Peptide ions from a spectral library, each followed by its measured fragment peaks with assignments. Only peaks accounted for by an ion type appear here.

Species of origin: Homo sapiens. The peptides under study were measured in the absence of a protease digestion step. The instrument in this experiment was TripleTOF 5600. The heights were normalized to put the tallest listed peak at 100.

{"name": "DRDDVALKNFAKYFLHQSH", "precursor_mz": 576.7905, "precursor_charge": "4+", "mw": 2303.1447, "ms2": [[110.072,40,"immonium H"],[120.081,22,"immonium F"],[136.075,11,"immonium Y"],[156.074,27,"y1"],[234.121,18,"int. NF-CO"],[242.184,6,"int. LK"],[243.107,19,"y2"],[255.108,8,"b2-NH3"],[262.120,13,"int. NF"],[266.123,21,"int. HQ"],[272.132,6,"b2"],[333.155,14,"int. NFA"],[353.154,15,"y3-H2O"],[354.142,25,"y3-NH3"],[370.146,6,"b3-NH3"],[371.169,16,"y3"],[387.161,21,"b3"],[398.224,7,"int. FLH"],[485.159,11,"b4-NH3"],[490.206,6,"y4-H2O"],[502.192,100,"b4"],[508.227,44,"y4"],[601.250,43,"b5"],[621.306,17,"y5"],[639.339,8,"y10++"],[644.294,18,"a6"],[672.297,69,"b6"],[687.348,6,"y11-H2O++"],[687.367,6,"b12++"],[757.375,19,"a7"],[760.385,10,"y12++"],[768.370,25,"y6"],[785.374,53,"b7"],[913.439,7,"y7-H2O"],[913.470,8,"b8"],[931.438,14,"y7"],[1009.493,9,"b9-H2O"],[1027.531,12,"b9"],[1059.550,8,"y8"],[1130.576,6,"y9"],[1391.690,19,"y11"],[1683.844,6,"b14"]]}
Probability correct: 99%

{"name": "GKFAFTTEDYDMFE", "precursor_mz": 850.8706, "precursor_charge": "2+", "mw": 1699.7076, "ms2": [[120.080,100,"immonium F"],[136.077,29,"immonium Y"],[148.056,5,"y1"],[186.123,12,"b2"],[295.126,50,"y2"],[315.186,18,"b3-H2O"],[333.192,6,"b3"],[346.125,14,"int. TED"],[366.176,6,"int. FAF"],[394.145,5,"int. DMF"],[404.238,6,"b4"],[523.169,6,"y4-H2O"],[551.292,16,"b5"],[557.211,12,"int. YDMF"],[652.353,6,"b6"],[753.404,6,"b7"],[882.444,9,"b8"],[997.465,13,"b9"],[1257.526,6,"b11-H2O"],[1275.567,6,"b11"],[1406.591,7,"b12"]]}
Probability correct: 99%

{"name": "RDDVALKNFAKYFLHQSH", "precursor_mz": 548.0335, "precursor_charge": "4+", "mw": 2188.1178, "ms2": [[110.072,51,"immonium H"],[120.082,39,"immonium F"],[156.077,45,"y1"],[243.113,10,"y2"],[272.132,19,"b2"],[311.148,10,"y5++"],[333.152,10,"int. NFA"],[353.161,21,"y3-H2O"],[354.152,9,"y3-NH3"],[370.134,24,"b3-NH3"],[371.163,10,"y3"],[379.213,15,"int. LHQ"],[387.163,100,"b3"],[448.246,7,"b8-NH3++"],[486.234,42,"b4"],[508.232,21,"y4"],[529.275,28,"a5"],[557.263,72,"b5"],[557.275,54,"y9-NH3++"],[557.299,19,"b10-NH3++"],[621.308,20,"y5"],[642.354,27,"a6"],[670.350,32,"b6"],[687.366,14,"y11-H2O++"],[760.395,7,"y12++"],[768.385,20,"y6"],[798.451,15,"b7"],[894.478,8,"b8-H2O"],[912.472,6,"b8"],[931.423,8,"y7"],[1059.559,14,"b9"],[1095.079,77,"precursor++"],[1130.576,7,"b10"],[1391.671,12,"y11"],[2033.080,19,"y17"]]}
Probability correct: 99%

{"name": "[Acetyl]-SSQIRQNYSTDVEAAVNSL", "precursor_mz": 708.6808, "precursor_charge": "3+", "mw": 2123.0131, "ms2": [[132.101,9,"y1"],[136.075,31,"immonium Y"],[199.073,12,"b2-H2O"],[201.088,10,"int. EA"],[215.100,9,"int. DV"],[216.097,20,"int. SQ"],[219.134,36,"y2"],[229.115,12,"int. VE"],[272.123,11,"int. EAA"],[300.157,8,"int. VEA"],[304.114,8,"int. STD"],[315.171,25,"y3-H2O"],[316.154,16,"y3-NH3"],[327.137,11,"b3-H2O"],[333.175,19,"y3"],[345.139,22,"b3"],[371.188,13,"int. VEAA"],[415.211,9,"y4-NH3"],[458.225,11,"b4"],[485.266,11,"y5-H2O"],[614.329,28,"b5"],[685.359,8,"y7-H2O"],[711.343,12,"b12++"],[742.375,11,"b6"],[811.381,10,"b14++"],[856.434,98,"b7"],[991.502,12,"a8"],[1019.476,93,"b8"],[1078.525,9,"a9"],[1088.520,14,"b9-H2O"],[1089.503,8,"b9-NH3"],[1106.523,33,"b9"],[1189.554,13,"b10-H2O"],[1207.578,14,"b10"],[1304.594,19,"b11-H2O"],[1305.573,15,"b11-NH3"],[1322.608,100,"b11"],[1421.674,12,"b12"],[1550.720,11,"b13"]]}
Probability correct: 99%

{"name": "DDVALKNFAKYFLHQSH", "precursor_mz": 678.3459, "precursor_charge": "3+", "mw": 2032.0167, "ms2": [[110.070,100,"immonium H"],[136.079,79,"immonium Y"],[203.067,48,"a2"],[243.109,43,"y2"],[302.136,33,"a3"],[302.148,23,"y5-H2O++"],[330.136,67,"b3"],[353.155,35,"y3-H2O"],[354.140,64,"y3-NH3"],[401.160,51,"b4"],[508.230,65,"y4"],[601.666,36,"y15+++"],[621.315,37,"y5"],[756.408,35,"b7"],[760.387,38,"y12++"],[768.384,57,"y6"],[931.438,68,"y7"],[974.512,27,"b9"],[1041.541,20,"y8-H2O"],[1059.516,48,"y8"],[1102.579,24,"b10"],[1130.577,21,"y9"],[1277.650,28,"y10"],[1374.718,27,"y11-NH3"],[1519.802,59,"y12"],[1632.880,56,"y13"],[1877.993,48,"b16"]]}
Probability correct: 99%